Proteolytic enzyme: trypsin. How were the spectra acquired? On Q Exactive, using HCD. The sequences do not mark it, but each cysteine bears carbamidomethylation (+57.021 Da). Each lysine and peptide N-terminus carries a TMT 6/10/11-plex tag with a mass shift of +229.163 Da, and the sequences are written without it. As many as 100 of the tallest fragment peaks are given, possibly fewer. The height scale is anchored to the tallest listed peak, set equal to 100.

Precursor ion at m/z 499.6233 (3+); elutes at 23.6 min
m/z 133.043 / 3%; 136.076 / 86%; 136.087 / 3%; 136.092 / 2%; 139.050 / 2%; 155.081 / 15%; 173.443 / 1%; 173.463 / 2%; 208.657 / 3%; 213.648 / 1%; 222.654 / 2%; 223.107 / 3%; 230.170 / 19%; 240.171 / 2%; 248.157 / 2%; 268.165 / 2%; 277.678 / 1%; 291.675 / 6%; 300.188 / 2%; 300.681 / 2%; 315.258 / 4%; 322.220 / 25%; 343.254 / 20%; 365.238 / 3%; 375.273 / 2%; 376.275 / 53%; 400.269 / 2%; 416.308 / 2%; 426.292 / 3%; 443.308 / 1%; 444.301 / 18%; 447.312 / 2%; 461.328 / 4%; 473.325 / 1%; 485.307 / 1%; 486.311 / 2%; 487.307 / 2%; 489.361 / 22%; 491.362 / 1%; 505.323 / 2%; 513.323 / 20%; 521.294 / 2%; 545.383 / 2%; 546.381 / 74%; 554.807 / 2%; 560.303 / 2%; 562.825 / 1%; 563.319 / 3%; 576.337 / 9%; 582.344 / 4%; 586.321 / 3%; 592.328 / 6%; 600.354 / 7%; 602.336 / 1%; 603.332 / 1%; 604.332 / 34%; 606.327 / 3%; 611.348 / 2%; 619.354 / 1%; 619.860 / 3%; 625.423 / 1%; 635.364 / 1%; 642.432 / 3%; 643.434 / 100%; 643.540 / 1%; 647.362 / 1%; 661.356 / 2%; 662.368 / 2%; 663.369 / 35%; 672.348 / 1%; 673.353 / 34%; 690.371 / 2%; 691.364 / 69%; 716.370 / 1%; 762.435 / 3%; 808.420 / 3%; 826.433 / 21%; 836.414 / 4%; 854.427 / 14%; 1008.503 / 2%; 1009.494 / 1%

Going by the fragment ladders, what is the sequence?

Neutral mass 1495.848 Da (precursor m/z 499.6233, 3+).

Reading from the C-terminal end, the y series starts at water plus a proton (19.018):
y1 376.275: +357.257 = K(+229.16)
y2 489.361: +113.086 = L/I
y3 546.381: +57.020 = G
y4 643.434: +97.053 = P
Mass difference, last y ion to MH+: 853.42 = a gap that this step does not resolve

Reading from the N-terminal end, the b series starts at a proton (1.007):
b1 343.254: +342.247 = L/I with the terminal +229.16
b2 444.301: +101.047 = T
b3 604.332: +160.031 = C(+57.02)
b4 691.364: +87.032 = S
b5 854.427: +163.063 = Y
b7 1008.503: +154.076 = a mass that would fit G + P
Beyond the last b ion, up to the whole peptide (MH+, less water): 470.34 = a mass that would fit K(+229.16) + L/I

The spectrum is assigned to LTCSYPGIK, calculated mass 1495.847 Da. Caveat: nothing in these steps tells L from I.

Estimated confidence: almost certain, 99%
Interpreted peaks: 643.434 (y4); 136.076 (immonium Y); 546.381 (y3); 691.364 (b4); 376.275 (y1); 663.369 (a4); 604.332 (b3); 673.353 (b4-H2O); 322.220 (y4^2+); 489.361 (y2); 826.433 (a5); 343.254 (b1); 230.170 (tag ion); 444.301 (b2); 155.081 (PG internal); 854.427 (b5); 576.337 (a3); 315.258 (a1); 836.414 (b5-H2O); 426.292 (b2-H2O); 586.321 (b3-H2O); 133.043 (immonium C(cam)); 1008.503 (b7); 268.165 (PGI internal); 416.308 (a2); 625.423 (y4-H2O)